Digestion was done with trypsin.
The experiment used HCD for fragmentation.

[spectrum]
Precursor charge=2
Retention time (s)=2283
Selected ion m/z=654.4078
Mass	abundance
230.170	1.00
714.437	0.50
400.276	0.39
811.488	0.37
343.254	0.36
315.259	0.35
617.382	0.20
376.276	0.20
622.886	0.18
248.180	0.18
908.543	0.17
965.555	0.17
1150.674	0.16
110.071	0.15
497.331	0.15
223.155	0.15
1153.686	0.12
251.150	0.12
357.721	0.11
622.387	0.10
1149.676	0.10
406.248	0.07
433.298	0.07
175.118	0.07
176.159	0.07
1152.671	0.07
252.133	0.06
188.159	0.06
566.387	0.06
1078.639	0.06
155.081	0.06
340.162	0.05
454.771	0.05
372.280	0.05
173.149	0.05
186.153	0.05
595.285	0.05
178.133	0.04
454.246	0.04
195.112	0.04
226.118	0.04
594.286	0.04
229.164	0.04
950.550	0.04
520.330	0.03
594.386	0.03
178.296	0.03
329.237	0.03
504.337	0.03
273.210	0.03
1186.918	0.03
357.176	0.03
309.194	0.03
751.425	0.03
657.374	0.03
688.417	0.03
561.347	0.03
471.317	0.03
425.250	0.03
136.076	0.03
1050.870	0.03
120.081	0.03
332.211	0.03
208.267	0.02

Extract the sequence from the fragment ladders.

Given a precursor m/z of 654.4078 and a charge of 2+, the neutral mass equals 1306.801 Da.

y series, read from the C-terminus, starting from water plus a proton (19.018):
y1 376.276: +357.258 = K(+229.16)
y2 433.298: +57.022 = G
y3 520.330: +87.032 = S
y4 617.382: +97.052 = P
y5 714.437: +97.055 = P
y6 811.488: +97.051 = P
y7 908.543: +97.055 = P
y8 965.555: +57.012 = G
Beyond the last y ion, up to the whole peptide (MH+): 342.25 = L/I with the terminal +229.16

From a start of one proton (1.007), the b ions read from the N-terminal end:
b1 343.254: +342.247 = L/I with the terminal +229.16
b2 400.276: +57.022 = G
b3 497.331: +97.055 = P
b4 594.386: +97.055 = P

Assigned peptide (tmt)-LGPPPPSGK(tmt), theoretical mass 1306.801 Da. Note that the steps do not separate L from I.

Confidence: 0.99
Identified fragments: 230.170 -> intact tag, 714.437 -> y_5, 400.276 -> b_2, 811.488 -> y_6, 343.254 -> b_1, 315.259 -> a_1, 617.382 -> y_4, 376.276 -> y_1, 908.543 -> y_7, 965.555 -> y_8, 497.331 -> b_3, 357.721 -> y_5^2, 406.248 -> y_6^2, 433.298 -> y_2, 252.133 -> int. GPP, 566.387 -> a_4, 155.081 -> int. GP, 454.771 -> y_7^2, 372.280 -> a_2, 195.112 -> int. PP, 520.330 -> y_3, 594.386 -> b_4, 309.194 -> y_4^2